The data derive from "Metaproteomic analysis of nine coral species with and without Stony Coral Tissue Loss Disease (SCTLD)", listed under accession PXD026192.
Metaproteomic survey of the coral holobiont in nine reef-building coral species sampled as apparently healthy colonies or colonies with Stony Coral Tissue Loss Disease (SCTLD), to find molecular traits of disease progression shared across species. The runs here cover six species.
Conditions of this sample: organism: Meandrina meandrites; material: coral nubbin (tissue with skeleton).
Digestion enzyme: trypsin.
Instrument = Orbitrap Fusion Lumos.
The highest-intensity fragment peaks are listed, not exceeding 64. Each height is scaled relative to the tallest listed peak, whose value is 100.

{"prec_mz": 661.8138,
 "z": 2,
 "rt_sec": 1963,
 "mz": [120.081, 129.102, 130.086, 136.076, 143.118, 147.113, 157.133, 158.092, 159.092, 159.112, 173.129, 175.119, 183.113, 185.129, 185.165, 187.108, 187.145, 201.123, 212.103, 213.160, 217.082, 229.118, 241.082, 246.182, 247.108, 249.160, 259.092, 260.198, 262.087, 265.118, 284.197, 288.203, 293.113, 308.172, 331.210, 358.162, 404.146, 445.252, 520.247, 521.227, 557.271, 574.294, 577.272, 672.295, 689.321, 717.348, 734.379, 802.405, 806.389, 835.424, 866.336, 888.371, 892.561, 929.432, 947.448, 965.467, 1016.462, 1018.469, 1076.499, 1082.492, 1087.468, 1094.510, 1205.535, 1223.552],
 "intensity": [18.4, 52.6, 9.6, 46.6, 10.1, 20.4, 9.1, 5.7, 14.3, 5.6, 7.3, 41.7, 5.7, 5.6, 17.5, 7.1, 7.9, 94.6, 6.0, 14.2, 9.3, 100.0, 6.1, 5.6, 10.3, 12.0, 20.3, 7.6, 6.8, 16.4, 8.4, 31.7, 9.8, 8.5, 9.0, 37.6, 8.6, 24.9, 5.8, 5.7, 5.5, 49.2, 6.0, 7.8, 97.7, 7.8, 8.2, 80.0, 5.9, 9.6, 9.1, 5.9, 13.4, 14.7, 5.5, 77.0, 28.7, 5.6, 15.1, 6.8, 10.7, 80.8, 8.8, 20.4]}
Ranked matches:
* VEEYLDENGVR | 50%
* VEEYIDENGVR | 50%
The sequence fits with Ile and with Leu.
Identified fragments, taking the likeliest candidate: 136.076 [Imm-Y]; 158.092 [y1-NH3]; 175.119 [y1]; 201.123 [a2]; 229.118 [b2]; 241.082 [int EE-H2O]; 259.092 [int EE]; 265.118 [int EY-CO]; 293.113 [int EY]; 331.210 [y3]; 358.162 [b3]; 445.252 [y4]; 521.227 [b4]; 557.271 [y5-NH3]; 574.294 [y5]; 672.295 [y6-NH3]; 689.321 [y6]; 802.405 [y7]; 965.467 [y8]; 1076.499 [y9-H2O]; 1094.510 [y9]; 1205.535 [y10-H2O]; 1223.552 [y10]